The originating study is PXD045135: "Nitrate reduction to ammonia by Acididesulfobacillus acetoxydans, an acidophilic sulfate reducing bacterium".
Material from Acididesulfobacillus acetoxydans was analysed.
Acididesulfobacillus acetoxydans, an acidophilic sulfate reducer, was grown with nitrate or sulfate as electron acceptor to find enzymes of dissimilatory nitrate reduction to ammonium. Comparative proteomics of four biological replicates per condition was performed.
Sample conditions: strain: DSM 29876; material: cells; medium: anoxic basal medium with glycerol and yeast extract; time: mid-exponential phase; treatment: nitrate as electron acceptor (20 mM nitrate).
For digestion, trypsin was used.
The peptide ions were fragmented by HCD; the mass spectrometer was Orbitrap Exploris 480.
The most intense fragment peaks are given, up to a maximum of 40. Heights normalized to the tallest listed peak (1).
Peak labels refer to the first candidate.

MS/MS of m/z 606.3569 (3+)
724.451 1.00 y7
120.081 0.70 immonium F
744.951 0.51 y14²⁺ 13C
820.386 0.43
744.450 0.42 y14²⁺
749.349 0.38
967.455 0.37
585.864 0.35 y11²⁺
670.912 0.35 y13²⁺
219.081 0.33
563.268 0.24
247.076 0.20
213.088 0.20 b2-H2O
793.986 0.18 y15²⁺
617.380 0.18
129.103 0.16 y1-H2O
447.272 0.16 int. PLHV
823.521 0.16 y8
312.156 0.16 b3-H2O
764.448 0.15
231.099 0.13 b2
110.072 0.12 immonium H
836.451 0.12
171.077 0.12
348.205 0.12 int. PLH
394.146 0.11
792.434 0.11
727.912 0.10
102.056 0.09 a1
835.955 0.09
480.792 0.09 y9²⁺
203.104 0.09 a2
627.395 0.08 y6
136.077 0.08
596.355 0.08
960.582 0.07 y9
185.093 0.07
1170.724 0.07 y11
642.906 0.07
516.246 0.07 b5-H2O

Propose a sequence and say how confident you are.
1. ETVFGLPLHVPPLRGGK [0.99]
Probably mixed in: DMFAWGEETK (2+), giving b2 247.08, b3 394.15, y5 563.27, y6 749.35, y7 820.39, y8 967.46